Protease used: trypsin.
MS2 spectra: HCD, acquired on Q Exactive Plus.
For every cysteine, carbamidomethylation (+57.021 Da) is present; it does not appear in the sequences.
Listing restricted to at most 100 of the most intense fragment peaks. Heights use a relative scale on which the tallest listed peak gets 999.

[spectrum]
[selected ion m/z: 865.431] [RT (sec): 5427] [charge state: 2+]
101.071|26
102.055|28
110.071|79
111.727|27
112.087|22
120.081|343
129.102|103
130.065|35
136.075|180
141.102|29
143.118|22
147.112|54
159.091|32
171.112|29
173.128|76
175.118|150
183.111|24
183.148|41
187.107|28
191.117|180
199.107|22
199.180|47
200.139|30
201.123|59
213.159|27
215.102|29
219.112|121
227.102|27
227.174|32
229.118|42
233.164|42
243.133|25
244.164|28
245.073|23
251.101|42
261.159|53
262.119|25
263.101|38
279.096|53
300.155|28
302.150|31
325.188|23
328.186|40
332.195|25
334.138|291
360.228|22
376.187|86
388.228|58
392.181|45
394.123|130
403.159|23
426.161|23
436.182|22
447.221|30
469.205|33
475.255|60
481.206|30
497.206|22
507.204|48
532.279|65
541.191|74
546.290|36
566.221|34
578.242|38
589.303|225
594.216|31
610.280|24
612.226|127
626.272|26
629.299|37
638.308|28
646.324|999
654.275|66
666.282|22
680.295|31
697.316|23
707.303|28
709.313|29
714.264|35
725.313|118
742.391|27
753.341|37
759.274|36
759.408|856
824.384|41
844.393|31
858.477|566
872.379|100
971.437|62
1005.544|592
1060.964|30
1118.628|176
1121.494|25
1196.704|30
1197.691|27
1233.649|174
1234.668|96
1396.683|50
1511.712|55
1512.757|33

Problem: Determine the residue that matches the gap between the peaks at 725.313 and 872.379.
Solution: The gap equals 147.066 and corresponds to phenylalanine (F), which has a residue mass of 147.068.

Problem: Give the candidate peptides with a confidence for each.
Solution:
* AFDYDLFVIGGGSGGVR	0.99

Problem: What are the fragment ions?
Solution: {"112.087": "imm R-NH3", "120.081": "imm F", "136.075": "imm Y", "143.118": "internal IG-CO", "171.112": "internal IG", "175.118": "y1", "191.117": "a2", "201.123": "internal DL-CO", "213.159": "internal VI", "219.112": "b2", "229.118": "internal DL", "233.164": "internal LF-CO", "251.101": "internal DY-CO", "261.159": "internal LF", "263.101": "internal FD", "279.096": "internal DY", "334.138": "b3", "360.228": "internal LFV", "376.187": "internal DLF", "388.228": "y4", "392.181": "internal YDL", "394.123": "internal DYD", "426.161": "internal FDY", "469.205": "a4", "475.255": "internal DLFV", "497.206": "b4", "507.204": "internal DYDL", "532.279": "y6", "541.191": "internal FDYD", "589.303": "y7", "594.216": "b5-H2O", "612.226": "b5", "629.299": "y8-NH3", "646.324": "y8", "697.316": "a6", "707.303": "b6-H2O", "725.313": "b6", "759.408": "y9", "858.477": "y10", "872.379": "b7", "1005.544": "y11", "1118.628": "y12", "1233.649": "y13"}

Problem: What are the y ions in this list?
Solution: y1, y4, y6, y7, y8, y9, y10, y11, y12 and y13.

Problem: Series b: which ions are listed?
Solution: b2, b3, b4, b5, b6 and b7.

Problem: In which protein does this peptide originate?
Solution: Glutathione reductase (Mp_1g25390, A0AAF6AU61), residues 15 to 31; it is shared, with other genes numbering 1.